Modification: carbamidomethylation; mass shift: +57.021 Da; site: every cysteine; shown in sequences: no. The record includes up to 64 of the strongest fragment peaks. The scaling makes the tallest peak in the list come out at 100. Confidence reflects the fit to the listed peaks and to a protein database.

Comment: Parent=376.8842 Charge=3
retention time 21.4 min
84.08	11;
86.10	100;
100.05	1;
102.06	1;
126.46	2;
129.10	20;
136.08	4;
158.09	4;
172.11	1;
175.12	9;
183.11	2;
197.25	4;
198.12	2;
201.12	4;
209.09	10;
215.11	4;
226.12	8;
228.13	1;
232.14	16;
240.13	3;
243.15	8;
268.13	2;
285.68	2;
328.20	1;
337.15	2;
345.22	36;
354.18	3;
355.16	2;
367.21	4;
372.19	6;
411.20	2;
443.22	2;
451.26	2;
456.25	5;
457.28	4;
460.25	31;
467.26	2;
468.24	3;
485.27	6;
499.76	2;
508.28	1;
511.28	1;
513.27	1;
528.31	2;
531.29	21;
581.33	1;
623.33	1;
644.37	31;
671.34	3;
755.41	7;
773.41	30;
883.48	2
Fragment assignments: 175.12 [y1]; 232.14 [y2]; 345.22 [y3]; 460.25 [y4]; 531.29 [y5]; 644.37 [y6]; 773.41 [y7]; 451.26 [y8++]; 508.28 [y9++]; 228.13 [b2]; 485.27 [b4]; 158.09 [y1-NH3]; 215.11 [y2-NH3]; 328.20 [y3-NH3]; 443.22 [y4-NH3]; 755.41 [y7-H2O]; 467.26 [b4-H2O]; 468.24 [b4-NH3]; 581.33 [b5-NH3]; 457.28 [a4]; 243.15 [internal-NK]; 84.08 [imm K-NH3]; 86.10 [imm L/I]; 102.06 [imm E]
Sequence: INKELADLGR
How sure: firm, 99%
Modifications: none; Precursor mass error: +0.8 ppm; Intensity explained: 77%; Cleavages seen: 9 of 9; Organism: Sordaria macrospora; Measured neutral mass: 1127.631 Da

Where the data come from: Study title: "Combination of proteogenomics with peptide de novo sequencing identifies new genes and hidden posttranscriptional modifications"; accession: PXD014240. This one is from Sordaria macrospora. Sample details: strain: R19027 (wild type); genotype: wild type; genome: PRJNA391581; material: mycelium; time: 7 days; medium: BMM liquid medium; method: trypsin digestion, pH 8. The peptides result from digestion with trypsin.